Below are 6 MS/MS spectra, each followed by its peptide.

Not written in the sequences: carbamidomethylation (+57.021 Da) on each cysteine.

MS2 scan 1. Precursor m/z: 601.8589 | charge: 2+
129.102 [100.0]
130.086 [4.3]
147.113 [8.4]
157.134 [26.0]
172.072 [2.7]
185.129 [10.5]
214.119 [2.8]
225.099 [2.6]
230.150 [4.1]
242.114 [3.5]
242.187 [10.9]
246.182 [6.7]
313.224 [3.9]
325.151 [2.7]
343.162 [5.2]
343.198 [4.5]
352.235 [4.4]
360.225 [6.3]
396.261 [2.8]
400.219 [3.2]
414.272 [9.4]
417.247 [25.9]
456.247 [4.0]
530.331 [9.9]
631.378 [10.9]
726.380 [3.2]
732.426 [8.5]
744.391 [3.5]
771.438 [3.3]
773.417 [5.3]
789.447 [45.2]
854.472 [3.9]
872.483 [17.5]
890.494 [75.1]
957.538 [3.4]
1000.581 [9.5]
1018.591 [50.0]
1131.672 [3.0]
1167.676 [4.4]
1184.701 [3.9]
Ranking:
1. ALKTGTTIGNVK, probability 0.99
Peak identities:
y1-18	129.10
y1-17	130.09
y1	147.11
a2	157.13
int(GN)	172.07
b2	185.13
int(NV)	214.12
int(KT)	230.15
int(LK)	242.19
y2	246.18
b3	313.22
y3-17	343.20
y3	360.23
b4-18	396.26
y4-17	400.22
b4	414.27
y4	417.25
y5	530.33
y6	631.38
y7	732.43
y8-18	771.44
y8	789.45
y9-18	872.48
y9	890.49
b10	957.54
y10-18	1000.58
y10	1018.59
y11	1131.67

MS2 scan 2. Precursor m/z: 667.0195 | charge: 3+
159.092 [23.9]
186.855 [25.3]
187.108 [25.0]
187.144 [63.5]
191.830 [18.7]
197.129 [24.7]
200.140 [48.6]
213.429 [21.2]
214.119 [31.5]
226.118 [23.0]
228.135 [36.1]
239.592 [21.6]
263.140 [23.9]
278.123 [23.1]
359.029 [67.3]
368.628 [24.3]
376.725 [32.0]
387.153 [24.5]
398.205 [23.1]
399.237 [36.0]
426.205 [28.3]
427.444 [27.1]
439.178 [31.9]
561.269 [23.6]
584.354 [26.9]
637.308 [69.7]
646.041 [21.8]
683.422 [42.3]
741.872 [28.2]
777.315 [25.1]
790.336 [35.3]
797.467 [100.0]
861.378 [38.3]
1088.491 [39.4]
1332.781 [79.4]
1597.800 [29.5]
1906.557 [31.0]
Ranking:
1. AKREVVNINIANDHEYL via the M+1 peak, probability 0.99
Peak identities:
b2	200.14
b7^2	399.24
y4	561.27
b5	584.35
b6	683.42
y6	790.34
b7	797.47
y7	861.38

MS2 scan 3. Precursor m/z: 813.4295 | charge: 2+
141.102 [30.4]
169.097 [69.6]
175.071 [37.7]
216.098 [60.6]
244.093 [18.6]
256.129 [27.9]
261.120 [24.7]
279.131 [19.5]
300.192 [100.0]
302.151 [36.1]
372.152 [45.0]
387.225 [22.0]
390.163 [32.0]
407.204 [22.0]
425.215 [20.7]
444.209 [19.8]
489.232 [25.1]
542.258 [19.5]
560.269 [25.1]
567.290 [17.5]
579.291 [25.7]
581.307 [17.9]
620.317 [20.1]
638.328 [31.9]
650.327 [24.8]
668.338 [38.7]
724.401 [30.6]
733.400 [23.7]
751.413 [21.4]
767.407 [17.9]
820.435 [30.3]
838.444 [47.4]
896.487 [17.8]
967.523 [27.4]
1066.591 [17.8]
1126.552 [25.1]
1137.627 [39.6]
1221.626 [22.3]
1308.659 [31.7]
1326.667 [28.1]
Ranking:
1. SSSQVAVAATHSLSPAL, probability 0.99
Peak identities:
int(PA-28)	141.10
int(PA)	169.10
b2	175.07
int(SQ)	216.10
b3-18	244.09
int(SPA)	256.13
y3	300.19
b4-18	372.15
y4	387.23
b4	390.16
int(HSLS)	425.22
b5	489.23
b6-18	542.26
b6	560.27
b13^2	620.32
y7	724.40
y9	896.49
y10	967.52
y11	1066.59
b12	1126.55
y12	1137.63
b13-18	1221.63
b14-18	1308.66
b14	1326.67

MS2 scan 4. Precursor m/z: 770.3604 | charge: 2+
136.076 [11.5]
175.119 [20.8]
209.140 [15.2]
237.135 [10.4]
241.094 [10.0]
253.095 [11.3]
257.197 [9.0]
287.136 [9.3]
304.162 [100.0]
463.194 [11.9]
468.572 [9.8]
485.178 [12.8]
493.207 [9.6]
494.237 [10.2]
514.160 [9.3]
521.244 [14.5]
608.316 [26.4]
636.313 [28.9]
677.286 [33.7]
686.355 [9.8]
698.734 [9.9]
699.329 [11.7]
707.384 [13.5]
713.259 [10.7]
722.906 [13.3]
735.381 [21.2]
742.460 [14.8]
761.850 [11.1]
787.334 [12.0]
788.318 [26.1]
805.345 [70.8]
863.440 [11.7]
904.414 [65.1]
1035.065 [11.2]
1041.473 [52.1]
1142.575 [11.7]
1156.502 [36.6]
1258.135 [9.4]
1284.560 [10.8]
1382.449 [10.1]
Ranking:
1. AALQDHVQGNSDER, probability 0.99
Peak identities:
y1	175.12
int(HV-28)	209.14
int(HV)	237.14
int(DH)	253.10
y2-17	287.14
y2	304.16
int(LQDH)	494.24
y9^2	521.24
a6	608.32
b6	636.31
y6	677.29
y12^2	699.33
a7	707.38
b7	735.38
parent-17^2	761.85
y7-18	787.33
y7-17	788.32
y7	805.35
b8	863.44
y8	904.41
y9	1041.47
y10	1156.50
y11	1284.56

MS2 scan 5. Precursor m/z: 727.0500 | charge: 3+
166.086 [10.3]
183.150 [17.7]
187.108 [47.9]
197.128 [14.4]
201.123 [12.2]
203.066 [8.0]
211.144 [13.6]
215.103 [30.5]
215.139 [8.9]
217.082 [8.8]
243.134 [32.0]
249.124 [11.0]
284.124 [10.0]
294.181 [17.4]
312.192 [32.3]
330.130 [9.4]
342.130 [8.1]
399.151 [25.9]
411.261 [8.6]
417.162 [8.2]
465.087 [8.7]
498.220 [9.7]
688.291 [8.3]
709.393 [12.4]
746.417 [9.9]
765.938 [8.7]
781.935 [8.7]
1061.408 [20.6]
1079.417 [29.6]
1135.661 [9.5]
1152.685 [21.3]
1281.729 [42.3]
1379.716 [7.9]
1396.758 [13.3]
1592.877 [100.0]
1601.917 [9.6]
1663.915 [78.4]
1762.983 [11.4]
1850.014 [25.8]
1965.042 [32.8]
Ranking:
1. DVDSVAPVDEGPIGRPVRSLT, probability 0.90
Peak identities:
int(PI-28)	183.15
a2	187.11
int(PV)	197.13
int(SL)	201.12
int(DS)	203.07
int(PI)	211.14
b2	215.10
y2-18	215.14
int(EGP)	284.12
b3	330.13
b4-18	399.15
b4	417.16
b5-18	498.22
y11-17	1135.66
y11	1152.69
y12	1281.73
y13	1396.76
y15	1592.88
y16	1663.92
y17	1762.98
y18	1850.01
y19	1965.04

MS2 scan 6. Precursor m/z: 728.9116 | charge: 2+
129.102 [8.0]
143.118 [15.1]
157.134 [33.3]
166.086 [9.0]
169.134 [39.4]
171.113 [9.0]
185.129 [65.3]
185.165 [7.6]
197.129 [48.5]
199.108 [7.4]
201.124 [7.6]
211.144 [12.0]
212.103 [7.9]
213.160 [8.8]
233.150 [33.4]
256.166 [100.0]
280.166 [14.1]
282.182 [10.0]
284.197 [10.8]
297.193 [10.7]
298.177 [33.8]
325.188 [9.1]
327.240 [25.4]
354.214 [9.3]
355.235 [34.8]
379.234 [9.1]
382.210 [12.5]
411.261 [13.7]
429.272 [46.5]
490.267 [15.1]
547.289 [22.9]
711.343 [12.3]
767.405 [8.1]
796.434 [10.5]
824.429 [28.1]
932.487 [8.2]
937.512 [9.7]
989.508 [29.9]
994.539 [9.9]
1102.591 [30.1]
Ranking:
1. ALAVIGKQEGPGGLF, probability 0.99
Peak identities:
int(AV-28)	143.12
a2	157.13
y1	166.09
int(AV)	171.11
b2	185.13
int(VI-28)	185.17
int(GPG)	212.10
int(VI)	213.16
b3	256.17
int(LAV)	284.20
int(PGGL)	325.19
a4	327.24
b4	355.24
y5	490.27
y6	547.29
y9	932.49
y10	989.51
y11	1102.59

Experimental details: Derived from Caenorhabditis elegans. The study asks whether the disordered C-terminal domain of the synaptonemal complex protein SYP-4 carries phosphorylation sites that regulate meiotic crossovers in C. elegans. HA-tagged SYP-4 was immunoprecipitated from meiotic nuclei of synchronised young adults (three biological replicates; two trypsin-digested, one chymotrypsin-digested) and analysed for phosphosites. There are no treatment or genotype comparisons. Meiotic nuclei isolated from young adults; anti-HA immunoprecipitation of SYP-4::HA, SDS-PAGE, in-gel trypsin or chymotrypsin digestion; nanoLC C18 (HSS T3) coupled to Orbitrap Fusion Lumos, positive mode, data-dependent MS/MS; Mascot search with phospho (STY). Digest: chymotrypsin.